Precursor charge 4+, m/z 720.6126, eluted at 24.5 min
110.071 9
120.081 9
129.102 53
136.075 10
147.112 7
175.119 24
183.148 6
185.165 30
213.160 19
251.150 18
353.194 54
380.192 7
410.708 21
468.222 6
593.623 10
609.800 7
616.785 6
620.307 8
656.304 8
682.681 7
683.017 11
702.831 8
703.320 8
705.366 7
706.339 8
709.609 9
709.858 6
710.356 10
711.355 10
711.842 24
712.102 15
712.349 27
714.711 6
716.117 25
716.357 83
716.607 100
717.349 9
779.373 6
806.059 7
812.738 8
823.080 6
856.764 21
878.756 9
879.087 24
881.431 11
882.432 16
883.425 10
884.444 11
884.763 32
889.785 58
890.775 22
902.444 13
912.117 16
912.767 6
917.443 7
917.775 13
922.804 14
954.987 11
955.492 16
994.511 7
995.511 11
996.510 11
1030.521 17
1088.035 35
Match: KVTDMLRQENLYRPAEDDACLSRR, highly likely
Monoisotopic mass: 2878.4178 Da
Share of listed intensity explained: 45%
Cleavages seen: 9 of 23
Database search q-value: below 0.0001
Source protein: Glycosyl transferase family 2 (Amuc_0754, B2UQ55)
Residues: 284-307
Residues the ladder does not order: T3-D4, M5-E9, N10-R13, P14-E16, A19-R23
Fragment annotation: [(175.12, "y1"), (353.19, "y6(2+)"), (410.71, "y7(2+)"), (468.22, "y8(2+)"), (616.79, "y11(2+)"), (593.62, "y15(3+)"), (812.74, "y20(3+)"), (884.76, "y22(3+)"), (917.78, "y23(3+)"), (1030.52, "b17(2+)"), (1088.04, "b18(2+)"), (902.44, "b23(3+)"), (917.44, "y8-H2O"), (881.43, "y15-NH3(2+)"), (955.49, "b8-NH3"), (716.12, "prec-H2O(4+)"), (716.36, "prec-NH3(4+)"), (136.08, "imm(Y)"), (716.61, "prec-NH3(4+) 13C")]

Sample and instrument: Organism of origin: Akkermansia muciniphila ATCC BAA-835. Sample conditions: strain: MucT (ATCC BAA-835); material: cells; medium: basal medium; treatment: vehicle control; time: 21 h. The peptides result from digestion with trypsin. How were the spectra acquired? On Orbitrap Exploris 480, using HCD.